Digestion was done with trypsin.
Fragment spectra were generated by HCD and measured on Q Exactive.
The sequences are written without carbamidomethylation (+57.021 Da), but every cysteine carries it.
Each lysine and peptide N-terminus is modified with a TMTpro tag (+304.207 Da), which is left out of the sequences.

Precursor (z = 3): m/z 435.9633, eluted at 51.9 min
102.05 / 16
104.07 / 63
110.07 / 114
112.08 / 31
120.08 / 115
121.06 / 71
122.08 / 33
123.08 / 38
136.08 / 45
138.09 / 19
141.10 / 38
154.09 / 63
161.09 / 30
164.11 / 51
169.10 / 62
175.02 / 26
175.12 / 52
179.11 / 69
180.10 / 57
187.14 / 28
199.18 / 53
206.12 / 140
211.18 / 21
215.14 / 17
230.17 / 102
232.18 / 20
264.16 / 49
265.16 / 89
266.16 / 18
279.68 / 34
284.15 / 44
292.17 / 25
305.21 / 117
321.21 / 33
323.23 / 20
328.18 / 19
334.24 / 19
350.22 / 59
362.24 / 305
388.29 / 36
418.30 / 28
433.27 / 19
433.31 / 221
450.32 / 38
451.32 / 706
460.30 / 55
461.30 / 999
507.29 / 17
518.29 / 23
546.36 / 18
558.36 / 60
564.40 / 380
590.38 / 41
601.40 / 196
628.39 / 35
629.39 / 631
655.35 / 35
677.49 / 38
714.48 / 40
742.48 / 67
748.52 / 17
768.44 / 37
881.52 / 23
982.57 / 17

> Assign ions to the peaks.
m/z 451.32: y1 +K
m/z 564.40: y2 +L
m/z 677.49: y3 +I
m/z 748.52: y4 +A
m/z 362.24: b1 +G
m/z 461.30: b2 +V
m/z 558.36: b3 +P
m/z 629.39: b4 +A
m/z 742.48: b5 +I
m/z 334.24: a1
m/z 433.31: a2
m/z 601.40: a4
m/z 714.48: a5
m/z 141.10: internal PA-CO
m/z 169.10: internal PA
m/z 305.21: cleaved tag

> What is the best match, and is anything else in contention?
GVPAILK
Certainty: 99%
Next best: nothing close

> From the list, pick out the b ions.
b1, b2, b3, b4 and b5.

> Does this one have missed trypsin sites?
Missed sites: 0.

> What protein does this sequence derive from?
NAD(P)H dehydrogenase [quinone] 1 (NQO1, P15559), residues 108 to 114.

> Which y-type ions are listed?
y1, y2, y3 and y4.